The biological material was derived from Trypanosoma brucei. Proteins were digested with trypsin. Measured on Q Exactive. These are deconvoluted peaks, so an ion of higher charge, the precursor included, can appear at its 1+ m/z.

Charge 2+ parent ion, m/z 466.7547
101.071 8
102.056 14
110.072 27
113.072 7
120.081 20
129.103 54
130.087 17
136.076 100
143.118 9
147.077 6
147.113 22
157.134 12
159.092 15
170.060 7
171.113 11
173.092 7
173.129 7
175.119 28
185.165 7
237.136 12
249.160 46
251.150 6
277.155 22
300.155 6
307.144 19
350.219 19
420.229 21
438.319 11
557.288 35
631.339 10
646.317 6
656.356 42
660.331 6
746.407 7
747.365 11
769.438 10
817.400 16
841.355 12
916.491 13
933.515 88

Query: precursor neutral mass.
Subtract 1.00728 from the m/z and multiply the result by 2: 931.495 Da.

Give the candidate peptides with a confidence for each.
YLVHLC(cam)K, 99%

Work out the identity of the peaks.
110.072 [immonium H] | 129.103 [y1-18] | 130.087 [y1-17] | 136.076 [immonium Y] | 147.113 [y1] | 237.136 [VH internal] | 249.160 [a2] | 251.150 [HL internal] | 277.155 [b2] | 307.144 [y2] | 350.219 [LVH internal] | 420.229 [y3] | 557.288 [y4] | 656.356 [y5] | 769.438 [y6]

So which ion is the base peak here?
The peak at m/z 136.076 is immonium Y: the immonium ion of tyrosine.

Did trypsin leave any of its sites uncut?
The peptide contains none.

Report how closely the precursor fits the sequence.
Taking 466.7548 as the calculated m/z, the error equals -0.1 ppm.

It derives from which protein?
Intraflagellar transport protein IFT88, putative (Tb11.55.0006, Q386Y0), residues 692 to 698.